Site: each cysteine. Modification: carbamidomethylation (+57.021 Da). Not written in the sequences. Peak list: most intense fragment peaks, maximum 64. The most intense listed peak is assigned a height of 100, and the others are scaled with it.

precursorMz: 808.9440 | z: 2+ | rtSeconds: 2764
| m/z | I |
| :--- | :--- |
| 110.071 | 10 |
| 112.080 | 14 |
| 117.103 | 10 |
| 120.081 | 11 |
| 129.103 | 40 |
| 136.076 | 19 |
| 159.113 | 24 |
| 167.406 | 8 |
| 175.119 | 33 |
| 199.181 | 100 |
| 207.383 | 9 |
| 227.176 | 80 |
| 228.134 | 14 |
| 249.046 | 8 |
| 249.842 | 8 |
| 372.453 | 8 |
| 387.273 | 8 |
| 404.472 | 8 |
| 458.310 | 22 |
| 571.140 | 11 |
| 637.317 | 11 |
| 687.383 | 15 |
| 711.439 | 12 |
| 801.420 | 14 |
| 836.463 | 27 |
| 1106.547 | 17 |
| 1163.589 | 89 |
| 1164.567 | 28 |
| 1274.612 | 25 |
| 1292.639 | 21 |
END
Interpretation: IIVQGGTFNNDAVLR
Estimated confidence: high
Molecular formula: C71H117N21O22 | Calculated mass: 1615.8682 Da | Bonds covered: 8 of 14 | Neutral mass: 1615.873 Da | Residues whose order the peaks leave open: V3-Q4, G6-F8, N10-D11, V13-L14
Ions assigned: 175.119: y_1, 387.273: y_3, 458.310: y_4, 687.383: y_6, 801.420: y_7, 1106.547: y_10, 1163.589: y_11, 227.176: b_2, 1274.612: y_12-NH3, 637.317: y_12-H2O 2+, 199.181: a_2, 228.134: int(VQ), 120.081: immonium F

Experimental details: Experimental condition: organism: Treponema pedis; material: cell pellet. The digest was prepared with trypsin. The instrument was Q Exactive.